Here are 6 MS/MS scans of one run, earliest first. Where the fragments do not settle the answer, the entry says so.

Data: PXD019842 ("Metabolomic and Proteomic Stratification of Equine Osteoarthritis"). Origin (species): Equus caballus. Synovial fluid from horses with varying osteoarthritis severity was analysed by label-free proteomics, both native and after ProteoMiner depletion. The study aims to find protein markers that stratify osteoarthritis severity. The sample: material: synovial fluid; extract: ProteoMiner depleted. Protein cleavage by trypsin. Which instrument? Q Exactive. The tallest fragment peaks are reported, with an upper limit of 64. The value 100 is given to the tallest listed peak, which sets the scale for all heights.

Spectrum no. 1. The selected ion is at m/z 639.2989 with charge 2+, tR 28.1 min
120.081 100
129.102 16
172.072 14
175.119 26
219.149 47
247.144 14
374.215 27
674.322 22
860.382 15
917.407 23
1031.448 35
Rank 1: VFNGGEANDAQR, 99%
Modifications: none; Molecular formula: C52H80N18O20; Cleavages seen: 6 of 11; From protein: Procollagen C-endopeptidase enhancer 2 (PCOLCE2, A0A9L0S491)
Ion assignments: Imm-F 120.08; a2 219.15; y10 1031.45; y3 374.22; y1 175.12; y9 917.41; y6 674.32; y8 860.38; b2 247.14; internal NG 172.07

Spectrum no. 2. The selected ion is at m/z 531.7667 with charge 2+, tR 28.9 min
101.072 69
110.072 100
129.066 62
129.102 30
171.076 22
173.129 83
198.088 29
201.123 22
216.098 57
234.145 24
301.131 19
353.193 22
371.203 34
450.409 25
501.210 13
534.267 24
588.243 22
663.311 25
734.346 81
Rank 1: GASLAEYHSK, 99%
Modifications: none; Molecular formula: C46H71N13O16; Cleavages seen: 7 of 9; From protein: Apolipoprotein A-I (APOA1, A0A9L0RR06)
Ion assignments: Imm-H 110.07; internal SL-CO 173.13; y6 734.35; a2 101.07; b2 129.07; b3 216.10; y3 371.20; y1-H2O 129.10; b3-H2O 198.09; y5 663.31; y4 534.27; y2 234.15; y3-H2O 353.19; internal SL 201.12; internal YH 301.13; internal AEYH 501.21

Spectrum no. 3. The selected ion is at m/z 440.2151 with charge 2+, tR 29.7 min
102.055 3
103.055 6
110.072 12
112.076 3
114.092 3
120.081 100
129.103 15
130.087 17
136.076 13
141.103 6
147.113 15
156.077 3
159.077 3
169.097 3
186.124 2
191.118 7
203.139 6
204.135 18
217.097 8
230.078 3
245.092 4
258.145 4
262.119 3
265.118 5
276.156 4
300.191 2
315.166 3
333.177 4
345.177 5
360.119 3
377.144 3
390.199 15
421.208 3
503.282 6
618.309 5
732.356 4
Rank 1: FNDLGE[Carbamidomethyl]K, 70%
Ion assignments: Imm-F 120.08; y1-NH3 130.09; y3 390.20; y1 147.11; y1-H2O 129.10; y4 503.28; y5 618.31; y6 732.36; b2-NH3 245.09; y2 333.18; b3-NH3 360.12; b3 377.14; b2 262.12; internal ND 230.08; y2-H2O 315.17

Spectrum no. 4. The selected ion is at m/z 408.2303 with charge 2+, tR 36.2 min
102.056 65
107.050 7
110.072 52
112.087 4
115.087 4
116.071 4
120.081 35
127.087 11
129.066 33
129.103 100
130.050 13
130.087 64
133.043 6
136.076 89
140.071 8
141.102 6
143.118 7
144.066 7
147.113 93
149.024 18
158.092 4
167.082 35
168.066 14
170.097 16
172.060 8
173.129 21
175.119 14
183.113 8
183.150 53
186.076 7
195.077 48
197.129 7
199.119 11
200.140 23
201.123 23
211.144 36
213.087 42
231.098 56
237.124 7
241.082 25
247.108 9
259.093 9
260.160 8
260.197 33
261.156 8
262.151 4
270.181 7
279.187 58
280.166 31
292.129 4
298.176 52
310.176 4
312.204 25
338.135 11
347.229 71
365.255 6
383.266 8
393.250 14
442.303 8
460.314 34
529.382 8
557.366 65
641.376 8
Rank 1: EEPLSLK, 99%
Modifications: none; Molecular formula: C36H62N8O13; Cleavages seen: 5 of 6; From protein: Fibrinogen beta chain (FGB, F6PH38)
Ion assignments: y1-H2O 129.10; y1 147.11; y3 347.23; a1 102.06; y5 557.37; y1-NH3 130.09; y5²⁺ 279.19; a2 231.10; internal PLS 298.18; y4 460.31; y2 260.20; internal PLS-H2O 280.17; b2-H2O 241.08; b3-H2O 338.14; b2 259.09; y4-H2O 442.30; y5-H2O²⁺ 270.18

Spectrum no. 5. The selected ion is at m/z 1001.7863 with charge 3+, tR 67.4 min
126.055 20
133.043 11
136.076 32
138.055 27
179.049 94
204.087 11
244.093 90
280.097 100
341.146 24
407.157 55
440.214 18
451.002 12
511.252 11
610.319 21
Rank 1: DQYVEPENVAVQC[Carbamidomethyl]DSGYVVVGSQSITC[Carbamidomethyl], 60%
Ion assignments: y2 280.10; y1 179.05; b2 244.09; b3 407.16; Imm-Y 136.08; internal PEN 341.15; internal PENVAV 610.32; internal PENV 440.21; Imm-C(cam) 133.04; internal PENVA 511.25

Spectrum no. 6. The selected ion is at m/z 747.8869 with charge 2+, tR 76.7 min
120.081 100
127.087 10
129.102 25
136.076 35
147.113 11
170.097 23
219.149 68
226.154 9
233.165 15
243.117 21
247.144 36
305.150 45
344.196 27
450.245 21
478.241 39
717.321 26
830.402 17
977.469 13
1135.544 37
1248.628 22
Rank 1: VFLGTFLYEYSR, 90%
Modifications: none; Molecular formula: C73H103N15O19; Cleavages seen: 5 of 11; From protein: Albumin (ALB, P35747)
Ion assignments: Imm-F 120.08; a2 219.15; y9 1135.54; b2 247.14; Imm-Y 136.08; y5 717.32; y10 1248.63; y6 830.40; y7 977.47